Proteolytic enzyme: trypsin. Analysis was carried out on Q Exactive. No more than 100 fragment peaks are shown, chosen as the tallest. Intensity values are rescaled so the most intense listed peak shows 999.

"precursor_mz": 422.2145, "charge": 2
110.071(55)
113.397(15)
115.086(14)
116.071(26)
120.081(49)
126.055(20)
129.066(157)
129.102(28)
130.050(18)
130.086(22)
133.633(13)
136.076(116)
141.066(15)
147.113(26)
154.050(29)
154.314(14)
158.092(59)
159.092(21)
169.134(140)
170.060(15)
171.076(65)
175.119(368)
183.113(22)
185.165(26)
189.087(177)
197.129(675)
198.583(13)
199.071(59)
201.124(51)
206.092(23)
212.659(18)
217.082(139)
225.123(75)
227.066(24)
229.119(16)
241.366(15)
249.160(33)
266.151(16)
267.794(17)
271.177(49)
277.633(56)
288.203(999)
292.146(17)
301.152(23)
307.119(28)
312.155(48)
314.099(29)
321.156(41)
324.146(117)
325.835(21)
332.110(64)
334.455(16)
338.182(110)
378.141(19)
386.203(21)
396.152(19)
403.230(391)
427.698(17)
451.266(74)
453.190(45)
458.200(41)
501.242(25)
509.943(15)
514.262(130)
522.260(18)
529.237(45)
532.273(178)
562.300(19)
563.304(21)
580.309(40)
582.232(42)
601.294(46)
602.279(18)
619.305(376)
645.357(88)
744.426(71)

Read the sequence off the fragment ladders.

The 2+ precursor at m/z 422.2145 corresponds to a neutral mass of 842.414 Da.

y ladder, read from the C-terminal end, beginning with water plus a proton (19.018):
y1 175.119: +156.101 = R
y2 288.203: +113.084 = L/I
y3 403.230: +115.027 = D
y4 532.273: +129.043 = E
y5 619.305: +87.032 = S
Interval from the last y ion to the full peptide (MH+): 224.12 = an unassigned stretch

b ions in order from the N-terminus, measured from a proton (1.007):
b ion 225.123: +224.116 = an unassigned stretch
b ion 312.155: +87.032 = S

Partial sequence: (224.116 Da)SEDLR. L = Leu or Ile.

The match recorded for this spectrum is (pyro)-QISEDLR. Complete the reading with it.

(pyro)-QI weighs 224.116, for the gap of 224.116.
Its calculated mass is 842.413 Da, and the precursor gives 842.414.

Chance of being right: 99%
Matched peaks: 288.203 [y2+], 197.129 [a2+], 403.230 [y3+], 619.305 [y5+], 175.119 [y1+], 532.273 [y4+], 189.087 [internal-SE-CO], 217.082 [internal-SE], 514.262 [y4-H2O+], 225.123 [b2+], 332.110 [internal-SED], 199.071 [internal-SE-H2O], 158.092 [y1-NH3+], 201.124 [internal-IS], 271.177 [y2-NH3+], 312.155 [b3+], 601.294 [y5-H2O+], 314.099 [internal-SED-H2O], 301.152 [y5-H2O++], 183.113 [internal-IS-H2O], 386.203 [y3-NH3+], 602.279 [y5-NH3+], 229.119 [internal-DL]
Looks chimeric with: WHEEVEIYR, 3+, precursor 420.87. Ions: 324.146 [b2+], 338.182 [y2+], 451.266 [y3+], 453.190 [b3+], 580.309 [y4+], 582.232 [b4+]